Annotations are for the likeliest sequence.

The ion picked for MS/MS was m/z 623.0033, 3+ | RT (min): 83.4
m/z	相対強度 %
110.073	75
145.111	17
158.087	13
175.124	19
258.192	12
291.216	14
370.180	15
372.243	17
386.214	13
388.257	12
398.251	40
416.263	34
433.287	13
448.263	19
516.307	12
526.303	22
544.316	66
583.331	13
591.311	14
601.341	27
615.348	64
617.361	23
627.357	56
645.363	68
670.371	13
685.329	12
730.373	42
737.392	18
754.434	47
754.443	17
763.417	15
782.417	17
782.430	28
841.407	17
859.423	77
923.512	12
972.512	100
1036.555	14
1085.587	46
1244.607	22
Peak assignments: 615.348: y(5), 730.373: y(6) +D, 859.423: y(7) +E, 972.512: y(8) +I, 1085.587: y(9) +L, 258.192: b(1) +(itraq4)-L, 416.263: b(3) +GT, 544.316: b(4) +Q, 645.363: b(5) +T, 782.430: b(6) +H, 448.263: b(7)++ +L, 841.407: y(7)-H2O, 398.251: b(3)-H2O, 526.303: b(4)-H2O, 627.357: b(5)-H2O, 110.073: imm. H
Top hit: (itraq4)-LGTQTHLIEDAQQLR (0.99)
Modifications: an iTRAQ 4-plex tag on the N-terminus; Share of listed intensity explained: 65%; Backbone bonds with an ion: 9 of 14; Protein match: 4-hydroxy-3-methylbut-2-enyl diphosphate reductase (ispH, B5ERJ7); Location: 236-250; Organism: Acidithiobacillus ferrooxidans; Measured neutral mass: 1865.988 Da

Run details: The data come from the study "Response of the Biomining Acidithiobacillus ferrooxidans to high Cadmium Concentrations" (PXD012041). Organism(s): Acidithiobacillus ferrooxidans ATCC 53993. The sample: strain: ATCC 53993; material: cells; itraq mix: control (114), adapted to 100 mM CdSO4 (115), 60 min shock in 75 mM CdSO4 (116). The enzyme used for digestion was trypsin. The experiment used TripleTOF 5600 as its mass spectrometer.